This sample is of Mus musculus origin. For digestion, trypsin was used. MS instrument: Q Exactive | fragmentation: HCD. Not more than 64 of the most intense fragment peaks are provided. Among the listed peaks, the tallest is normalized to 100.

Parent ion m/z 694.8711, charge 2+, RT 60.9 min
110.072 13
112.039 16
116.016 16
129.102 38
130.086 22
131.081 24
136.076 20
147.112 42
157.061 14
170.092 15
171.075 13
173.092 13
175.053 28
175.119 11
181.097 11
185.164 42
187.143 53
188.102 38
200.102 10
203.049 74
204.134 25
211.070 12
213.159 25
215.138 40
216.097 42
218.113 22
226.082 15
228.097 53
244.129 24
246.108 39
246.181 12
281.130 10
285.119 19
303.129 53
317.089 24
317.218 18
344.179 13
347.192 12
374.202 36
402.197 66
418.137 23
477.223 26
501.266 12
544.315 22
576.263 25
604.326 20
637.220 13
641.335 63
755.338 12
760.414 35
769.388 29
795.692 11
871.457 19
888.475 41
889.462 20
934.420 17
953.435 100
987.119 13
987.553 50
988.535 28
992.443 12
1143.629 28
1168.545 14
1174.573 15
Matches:
1. (cam)-TSGVVQGVASVAEK (0.70)
2. other (0.30)
Peak assignments: 147.112 y1, 347.192 y3, 604.326 y6, 760.414 y8, 888.475 y9, 1143.629 y12, 246.108 b2, 303.129 b3, 402.197 b4, 501.266 b5, 129.102 y1-H2O, 130.086 y1-NH3, 228.097 b2-H2O, 285.119 b3-H2O, 131.081 a1, 218.113 a2, 374.202 a4, 244.129 internal SGV